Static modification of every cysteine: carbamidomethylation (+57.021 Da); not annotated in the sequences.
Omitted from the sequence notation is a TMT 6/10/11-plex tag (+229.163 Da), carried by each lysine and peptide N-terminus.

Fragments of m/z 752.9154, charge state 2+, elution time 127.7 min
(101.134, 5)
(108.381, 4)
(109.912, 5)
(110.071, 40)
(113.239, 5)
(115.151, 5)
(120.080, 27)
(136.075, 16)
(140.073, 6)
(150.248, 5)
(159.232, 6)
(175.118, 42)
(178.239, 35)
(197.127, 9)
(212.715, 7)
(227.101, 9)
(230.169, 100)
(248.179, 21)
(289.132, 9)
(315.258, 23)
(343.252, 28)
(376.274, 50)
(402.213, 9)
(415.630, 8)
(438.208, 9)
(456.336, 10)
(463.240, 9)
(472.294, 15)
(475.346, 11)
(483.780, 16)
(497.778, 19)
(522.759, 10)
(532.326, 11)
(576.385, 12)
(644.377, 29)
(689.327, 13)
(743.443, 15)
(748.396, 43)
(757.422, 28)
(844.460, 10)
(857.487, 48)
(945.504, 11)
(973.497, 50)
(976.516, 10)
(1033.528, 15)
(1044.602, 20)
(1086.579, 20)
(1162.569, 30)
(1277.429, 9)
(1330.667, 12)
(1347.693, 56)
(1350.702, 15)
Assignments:
175.12: y1 +R
532.33: y4 +IIM
748.40: y6 +SE
976.52: y8 +LD
1033.53: y9 +G
1162.57: y10 +E
343.25: b1 +I
472.29: b2 +E
757.42: b5 +GLD
844.46: b6 +S
973.50: b7 +E
1086.58: b8 +I
289.13: y2-NH3
402.21: y3-NH3
315.26: a1
945.50: a7
230.17: tag ion
Possible peptides:
  IEGLDSEIIMR, near certain, 99%
PTMs: only the fixed ones
Monoisotopic mass: 1503.8170 Da
Precursor error: -0.5 ppm
Share of listed intensity explained: 44%
Bonds covered: 8 of 10
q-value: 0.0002
Protein: Vacuolar protein sorting 13 homolog A (VPS13A, A0ABI7YWS2)
Position in protein: 1075-1085
Neutral mass: 1503.816 Da
Order taken from the database: L4-D5, I9-M10
Probably co-isolated: VSLDVNHFAPEELTVK [z=3] - y1 376.27, y3 576.39, b4 644.38, b5 743.44, b6 857.49, y7 1044.60

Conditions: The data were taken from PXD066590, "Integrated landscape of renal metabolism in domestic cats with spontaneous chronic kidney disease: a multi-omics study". Sample source (organism): Felis catus. Experimental condition: material: kidney cortex. Proteolysis: trypsin. The instrument in this experiment was Orbitrap Fusion Lumos.